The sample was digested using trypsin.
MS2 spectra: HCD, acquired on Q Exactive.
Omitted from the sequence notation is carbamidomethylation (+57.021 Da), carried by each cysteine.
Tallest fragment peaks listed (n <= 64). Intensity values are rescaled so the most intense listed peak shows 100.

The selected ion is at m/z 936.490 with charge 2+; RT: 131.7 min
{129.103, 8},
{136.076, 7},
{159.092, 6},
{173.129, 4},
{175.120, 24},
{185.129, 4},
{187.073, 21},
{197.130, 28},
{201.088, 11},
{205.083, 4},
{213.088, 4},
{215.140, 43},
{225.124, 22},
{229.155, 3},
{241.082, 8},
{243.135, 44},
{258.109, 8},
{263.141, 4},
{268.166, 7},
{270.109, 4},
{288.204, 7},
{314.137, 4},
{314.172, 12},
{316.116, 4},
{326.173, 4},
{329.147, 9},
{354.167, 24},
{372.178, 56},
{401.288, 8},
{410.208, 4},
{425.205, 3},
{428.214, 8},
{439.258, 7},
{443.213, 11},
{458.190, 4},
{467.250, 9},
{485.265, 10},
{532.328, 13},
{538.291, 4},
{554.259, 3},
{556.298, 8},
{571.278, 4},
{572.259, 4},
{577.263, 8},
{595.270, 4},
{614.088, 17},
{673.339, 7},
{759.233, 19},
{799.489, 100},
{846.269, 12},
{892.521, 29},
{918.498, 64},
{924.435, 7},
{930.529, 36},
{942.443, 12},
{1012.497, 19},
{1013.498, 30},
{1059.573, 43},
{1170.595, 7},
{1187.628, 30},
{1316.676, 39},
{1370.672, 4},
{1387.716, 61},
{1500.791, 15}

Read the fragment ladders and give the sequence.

Precursor m/z 936.490, charge 2+, neutral mass 1870.965 Da.

Reading from the C-terminal end, the y series starts at water plus a proton (19.018):
y1 175.120: +156.102 = R
y2 288.204: +113.084 = L/I
y3 401.288: +113.084 = L/I
y4 532.328: +131.040 = M
y 799.489: +267.161 = an unread stretch
y 930.529: +131.040 = M
y 1059.573: +129.044 = E
y 1187.628: +128.055 = Q
y 1316.676: +129.048 = E
y 1387.716: +71.040 = A
y 1500.791: +113.075 = L/I
Whole peptide (MH+) minus the last y ion: 371.18 = an unread stretch

The b ladder begins at 1.007 (a proton) and is read from the N-terminus:
b2 243.135: +242.128 = possibly E + L/I, or K + N (order not shown)
b3 372.178: +129.043 = E
b4 485.265: +113.087 = L/I
b5 556.298: +71.033 = A
b 942.443: +386.145 = an unread stretch

From these steps alone: (242.128 Da)ELAEQEM(267.161 Da)MLLR. I and L are not distinguished.

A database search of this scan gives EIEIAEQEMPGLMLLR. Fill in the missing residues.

EI accounts for the 242.128 gap (calc. 242.127).
PGL accounts for the 267.161 gap (calc. 267.158).
The peptide's calculated mass is 1870.953 Da.

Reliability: 0.99
Assigned peaks: y7 at 799.49, y12 at 1387.72, b3 at 372.18, b2 at 243.14, a2 at 215.14, y9 at 1059.57, y11 at 1316.68, y8 at 930.53, y10 at 1187.63, b3-18 at 354.17, y1 at 175.12, b2-18 at 225.12, y13 at 1500.79, y4 at 532.33, int EIA at 314.17, b8 at 942.44, int AE at 201.09, int EIAE at 443.21, b4 at 485.27, int AEQ at 329.15, b4-18 at 467.25, y3 at 401.29, int EQ at 258.11, b5 at 556.30, b8-18 at 924.44, y10-17 at 1170.60, int PGL at 268.17, y2 at 288.20, int AEQE at 458.19, b5-18 at 538.29, int IA at 185.13, y12-17 at 1370.67